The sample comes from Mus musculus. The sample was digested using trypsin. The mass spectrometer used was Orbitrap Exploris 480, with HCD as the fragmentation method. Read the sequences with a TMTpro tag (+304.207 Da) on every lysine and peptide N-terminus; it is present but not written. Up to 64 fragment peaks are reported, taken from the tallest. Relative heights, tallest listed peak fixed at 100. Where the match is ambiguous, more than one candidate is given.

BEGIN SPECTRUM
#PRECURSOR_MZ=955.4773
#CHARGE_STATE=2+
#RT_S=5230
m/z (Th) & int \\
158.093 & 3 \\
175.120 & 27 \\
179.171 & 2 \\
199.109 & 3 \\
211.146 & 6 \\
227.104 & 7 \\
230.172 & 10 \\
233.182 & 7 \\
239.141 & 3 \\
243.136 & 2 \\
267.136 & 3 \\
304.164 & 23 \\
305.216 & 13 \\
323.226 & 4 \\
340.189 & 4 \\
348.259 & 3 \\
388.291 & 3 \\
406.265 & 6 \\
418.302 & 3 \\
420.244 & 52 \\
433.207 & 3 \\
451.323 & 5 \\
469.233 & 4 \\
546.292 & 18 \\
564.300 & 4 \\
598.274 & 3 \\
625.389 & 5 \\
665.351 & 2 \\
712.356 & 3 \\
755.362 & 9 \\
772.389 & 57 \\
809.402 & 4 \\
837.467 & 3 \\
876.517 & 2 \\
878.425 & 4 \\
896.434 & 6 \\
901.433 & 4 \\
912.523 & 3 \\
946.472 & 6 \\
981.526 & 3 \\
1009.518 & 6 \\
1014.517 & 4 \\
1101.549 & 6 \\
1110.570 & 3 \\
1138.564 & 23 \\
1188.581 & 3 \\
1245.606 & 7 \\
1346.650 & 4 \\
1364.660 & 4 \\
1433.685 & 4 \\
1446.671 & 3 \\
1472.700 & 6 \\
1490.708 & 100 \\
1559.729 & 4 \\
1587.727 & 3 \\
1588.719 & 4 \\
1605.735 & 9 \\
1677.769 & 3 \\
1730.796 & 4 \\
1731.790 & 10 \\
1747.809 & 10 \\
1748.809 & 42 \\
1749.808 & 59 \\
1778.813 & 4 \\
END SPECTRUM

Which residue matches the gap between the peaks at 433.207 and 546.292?
The spacing of 113.085 matches leucine or isoleucine (L/I), whose residue mass is 113.084.

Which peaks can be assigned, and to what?
ion	m/z
y1-NH3+	158.093
y1+	175.120
internal EP-CO	199.109
internal EP	227.104
internal LE	243.136
y2+	304.164
cleaved tag	305.216
internal LEP	340.189
b1+	420.244
y3+	433.207
internal LEPE	469.233
y4+	546.292
b3+	564.300
internal PELEE	598.274
b4+	665.351
y6-NH3+	755.362
y6+	772.389
b6+	809.402
b7-H2O+	878.425
b7+	896.434
y7+	901.433
p-H2O++	946.472
a8+	981.526
b8+	1009.518
y8+	1014.517
y9+	1101.549
a9+	1110.570
b9+	1138.564
y10+	1188.581
y11+	1245.606
y12+	1346.650
b11+	1364.660
y13+	1433.685
y14-H2O+	1472.700
y14+	1490.708

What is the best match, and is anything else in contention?
1) DGSTGSSLEPELEER (confidence 99%)

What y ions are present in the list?
y1, y2, y3, y4, y6, y7, y8, y9, y10, y11, y12, y13 and y14.

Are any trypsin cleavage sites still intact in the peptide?
No site was missed.